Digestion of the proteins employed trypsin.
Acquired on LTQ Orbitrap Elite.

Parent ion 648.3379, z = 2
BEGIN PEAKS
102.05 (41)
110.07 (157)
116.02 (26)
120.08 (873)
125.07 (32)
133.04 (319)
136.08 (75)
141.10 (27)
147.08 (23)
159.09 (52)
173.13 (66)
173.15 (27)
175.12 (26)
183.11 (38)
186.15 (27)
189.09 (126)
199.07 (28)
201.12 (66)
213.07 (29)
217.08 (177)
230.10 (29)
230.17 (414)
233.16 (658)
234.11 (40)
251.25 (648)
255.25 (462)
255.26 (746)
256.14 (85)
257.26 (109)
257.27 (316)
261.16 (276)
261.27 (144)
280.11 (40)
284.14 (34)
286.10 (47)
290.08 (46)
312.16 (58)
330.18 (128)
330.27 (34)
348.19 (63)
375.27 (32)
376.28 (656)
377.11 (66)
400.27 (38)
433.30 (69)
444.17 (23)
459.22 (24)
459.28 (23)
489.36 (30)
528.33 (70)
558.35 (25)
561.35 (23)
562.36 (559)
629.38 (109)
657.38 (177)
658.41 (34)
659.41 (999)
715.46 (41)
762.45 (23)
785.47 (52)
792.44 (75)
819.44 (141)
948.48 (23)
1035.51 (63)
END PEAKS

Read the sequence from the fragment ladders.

The precursor appears at m/z 648.3379 with charge 2+; its neutral mass is 1294.661 Da.

Take water plus a proton (19.018) as the start and read the y series from the C-terminus:
y1 376.28: +357.26 = K(+229.16)
y2 562.36: +186.08 = W
y3 659.41: +97.05 = P
y4 819.44: +160.03 = C(+57.02)
y5 948.48: +129.04 = E
y6 1035.51: +87.03 = S
From the final y ion to the full peptide (MH+): 260.16 = a gap that could be F + L/I

b series read N-terminus first; origin at a proton (1.007):
b2 261.16: +260.15 = a gap that could be F + L/I
b3 348.19: +87.03 = S

Result: [260.15]SEC(+57.02)PWK(+229.16), incomplete where a mass is shown.

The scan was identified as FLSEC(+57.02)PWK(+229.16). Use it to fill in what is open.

FL weighs 260.152, for the gap of 260.15.
Calculated mass 1294.658 Da; observed 1294.661 Da.

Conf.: 99%
Fragment annotation: 659.41 = y3, 120.08 = immonium F, 233.16 = a2, 376.28 = y1, 562.36 = y2, 230.17 = whole tag, 133.04 = immonium C(cam), 261.16 = b2, 217.08 = internal SE, 819.44 = y4, 330.18 = b3-H2O, 189.09 = internal SE-CO, 256.14 = internal PW-CO, 377.11 = internal SEC(+57.02), 173.13 = internal LS-CO, 201.12 = internal LS, 1035.51 = y6, 348.19 = b3, 159.09 = immonium W, 290.08 = internal EC(+57.02), 102.05 = immonium E, 183.11 = internal LS-H2O, 284.14 = internal PW, 199.07 = internal SE-H2O, 459.22 = b4-H2O, 948.48 = y5, 444.17 = internal C(+57.02)PW